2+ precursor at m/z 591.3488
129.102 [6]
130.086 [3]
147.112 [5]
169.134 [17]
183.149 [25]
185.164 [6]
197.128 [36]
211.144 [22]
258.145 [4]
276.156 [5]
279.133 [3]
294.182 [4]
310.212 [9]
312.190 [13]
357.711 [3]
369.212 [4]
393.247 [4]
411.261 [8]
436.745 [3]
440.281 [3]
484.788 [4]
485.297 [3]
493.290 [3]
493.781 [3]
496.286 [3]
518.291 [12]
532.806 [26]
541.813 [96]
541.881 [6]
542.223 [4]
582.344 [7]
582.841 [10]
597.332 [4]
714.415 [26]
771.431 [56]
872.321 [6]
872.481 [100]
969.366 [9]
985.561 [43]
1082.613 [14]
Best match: VPLTGPVK[GG]EK (prob. 0.99)
Modified residues: a diglycine remnant of ubiquitin on K8
Elemental formula: C53H92N14O16
Matched intensity: 92%
Backbone bonds with an ion: 8 of 9
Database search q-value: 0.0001
From protein: Sarcoplasmic/endoplasmic reticulum calcium ATPase 1 (Atp2a1, Q8R429)
Location: 535-544
Measured neutral mass: 1180.683 Da
Order not fixed by the main ion series: P6-V7
Peak identities: y1 147.112; y2 276.156; y3 518.291; y5 714.415; y5 2+ 357.711; y6 771.431; y7 872.481; y7 2+ 436.745; y8 985.561; y8 2+ 493.290; y9 1082.613; y9 2+ 541.813; b2 197.128; b3 310.212; b4 411.261; y1-H2O 129.102; y1-NH3 130.086; y2-H2O 258.145; y9-H2O 2+ 532.806; b4-H2O 393.247; a2 169.134; prec-H2O 2+ 582.344; prec-NH3 2+ 582.841; int PL-CO 183.149; int PL 211.144; int PLT-H2O 294.182; int PLT 312.190; int PLTG 369.212; int GPVK[GG] 496.286

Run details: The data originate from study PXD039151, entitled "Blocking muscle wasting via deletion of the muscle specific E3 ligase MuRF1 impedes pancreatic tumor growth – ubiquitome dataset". The sample comes from Mus musculus. Digestion protease: trypsin. The measurements used Orbitrap Fusion Lumos as the mass spectrometer and HCD for fragmentation.